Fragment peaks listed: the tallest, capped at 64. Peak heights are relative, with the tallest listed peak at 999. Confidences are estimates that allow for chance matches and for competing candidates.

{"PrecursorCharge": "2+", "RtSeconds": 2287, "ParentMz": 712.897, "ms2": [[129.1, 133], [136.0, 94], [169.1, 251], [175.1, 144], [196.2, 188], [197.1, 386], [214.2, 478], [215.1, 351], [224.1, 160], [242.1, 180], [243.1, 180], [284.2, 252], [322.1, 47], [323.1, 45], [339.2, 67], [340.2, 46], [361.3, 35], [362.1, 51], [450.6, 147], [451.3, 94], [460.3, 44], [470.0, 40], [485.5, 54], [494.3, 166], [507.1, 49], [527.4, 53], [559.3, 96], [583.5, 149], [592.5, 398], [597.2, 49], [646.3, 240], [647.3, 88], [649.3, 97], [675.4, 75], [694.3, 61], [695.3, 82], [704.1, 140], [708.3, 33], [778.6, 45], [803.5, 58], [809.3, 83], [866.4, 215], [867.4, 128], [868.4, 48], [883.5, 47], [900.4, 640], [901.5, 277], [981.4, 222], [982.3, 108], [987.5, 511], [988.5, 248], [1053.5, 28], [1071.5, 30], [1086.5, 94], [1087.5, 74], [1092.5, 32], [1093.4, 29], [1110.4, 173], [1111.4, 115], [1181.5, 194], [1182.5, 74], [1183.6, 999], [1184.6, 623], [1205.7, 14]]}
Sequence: QLPVSPQNTVSVR
Certainty: 99%
Modifications: none | Explained intensity: 56% | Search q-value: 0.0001 | Measured neutral mass: 1423.779 Da | Residues the ladder does not order: N8-T9, S11-V12
Labelled peaks: y1+ (175.1); y3+ (361.3); y4+ (460.3); y6+ (675.4); y7+ (803.5); y8+ (900.4); y8++ (450.6); y9+ (987.5); y9++ (494.3); y10+ (1086.5); y11+ (1183.6); y11++ (592.5); y12++ (649.3); b2+ (242.1); b3+ (339.2); y8-NH3+ (883.5); b2-H2O+ (224.1); b3-NH3+ (322.1); a2+ (214.2); precursor-H2O++ (704.1); y8+ 13C (901.5); y9+ 13C (988.5); y10+ 13C (1087.5); y11+ 13C (1184.6)

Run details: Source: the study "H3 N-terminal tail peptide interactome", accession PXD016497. The sample material stems from Xenopus laevis. Sample details: material: egg extract; extract: biotinylated H3.3 N-terminal tail peptide pull-down, streptavidin beads. The peptides result from digestion with trypsin. Instrument: Orbitrap Fusion (fragmentation by HCD). Fragment m/z values are accurate only to about 0.5.